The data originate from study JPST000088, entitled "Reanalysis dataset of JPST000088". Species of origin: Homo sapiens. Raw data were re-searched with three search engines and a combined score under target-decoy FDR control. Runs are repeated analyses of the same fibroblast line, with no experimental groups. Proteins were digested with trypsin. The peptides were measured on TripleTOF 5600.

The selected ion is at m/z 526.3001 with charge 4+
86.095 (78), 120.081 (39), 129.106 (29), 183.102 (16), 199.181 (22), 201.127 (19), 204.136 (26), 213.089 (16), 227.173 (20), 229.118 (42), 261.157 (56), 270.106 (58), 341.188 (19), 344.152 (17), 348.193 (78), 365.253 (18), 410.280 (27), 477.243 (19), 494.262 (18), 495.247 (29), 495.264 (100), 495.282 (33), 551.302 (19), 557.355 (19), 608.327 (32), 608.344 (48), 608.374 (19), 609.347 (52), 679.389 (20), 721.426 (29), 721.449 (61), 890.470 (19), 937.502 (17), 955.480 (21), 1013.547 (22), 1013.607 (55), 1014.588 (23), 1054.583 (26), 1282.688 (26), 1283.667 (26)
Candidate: LDVEFKPLAPDGVLLFSGGK
Conf.: 90%
Competing matches: -
Elemental formula: C99H156N22O28 | Theoretical neutral mass: 2101.1459 Da | Intensity explained: 49% | Bond coverage: 9 of 19 | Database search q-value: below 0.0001 | From protein: Basement membrane-specific heparan sulfate proteoglycan core protein (HSPG2, P98160) | Residues: 3953-3972
Ions assigned: 86.095 = imm. L/I; 120.081 = imm. F; 201.127 = a2; 204.136 = y2; 213.089 = PD internal; 229.118 = b2; 261.157 = y3; 348.193 = y4; 410.280 = KPLA internal; 477.243 = y5-H2O; 494.262 = PLAPD internal; 495.264 = y5; 608.344 = y6; 721.426 = y7; 1013.547 = b9; 1282.688 = b12